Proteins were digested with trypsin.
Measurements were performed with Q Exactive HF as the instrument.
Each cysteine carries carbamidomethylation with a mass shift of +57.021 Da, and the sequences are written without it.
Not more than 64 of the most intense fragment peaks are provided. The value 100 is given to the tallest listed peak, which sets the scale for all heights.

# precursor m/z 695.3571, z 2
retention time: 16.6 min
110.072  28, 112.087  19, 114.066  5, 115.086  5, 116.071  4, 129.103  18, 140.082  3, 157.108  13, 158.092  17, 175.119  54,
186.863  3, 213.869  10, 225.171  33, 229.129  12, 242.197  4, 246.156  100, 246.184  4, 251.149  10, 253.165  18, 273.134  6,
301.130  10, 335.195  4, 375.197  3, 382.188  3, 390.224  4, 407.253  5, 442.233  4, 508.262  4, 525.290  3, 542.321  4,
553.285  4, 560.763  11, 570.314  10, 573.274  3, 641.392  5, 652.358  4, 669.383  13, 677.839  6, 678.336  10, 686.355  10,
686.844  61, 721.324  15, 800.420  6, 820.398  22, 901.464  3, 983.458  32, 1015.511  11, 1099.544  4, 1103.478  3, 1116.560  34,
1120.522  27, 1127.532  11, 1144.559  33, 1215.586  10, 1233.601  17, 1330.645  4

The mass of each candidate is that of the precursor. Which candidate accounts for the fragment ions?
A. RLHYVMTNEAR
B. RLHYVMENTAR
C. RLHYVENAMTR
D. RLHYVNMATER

It is A, RLHYVMTNEAR.

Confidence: 99%
Peak assignments: {"Imm-H": 110.07, "Imm-R-NH3": 112.09, "y1-H2O": 157.11, "y1-NH3": 158.09, "y1": 175.12, "y2-NH3": 229.13, "a2": 242.20, "y2": 246.16, "LH internal": 251.15, "b2-NH3": 253.17, "HY-CO internal": 273.13, "HY internal": 301.13, "b5(2+)": 335.20, "y3": 375.20, "b3-NH3": 390.22, "b3": 407.25, "b7-H2O(2+)": 442.23, "b8(2+)": 508.26, "a4": 542.32, "b4-NH3": 553.29, "y9(2+)": 560.76, "b4": 570.31, "b5-NH3": 652.36, "b5": 669.38, "p-H2O(2+)": 686.36, "p-NH3(2+)": 686.84, "y6": 721.32, "b6": 800.42, "y7": 820.40, "b7": 901.46, "y8": 983.46, "b8": 1015.51, "y9-NH3": 1103.48, "a9": 1116.56, "y9": 1120.52, "b9-NH3": 1127.53, "b9": 1144.56, "b10": 1215.59, "y10": 1233.60}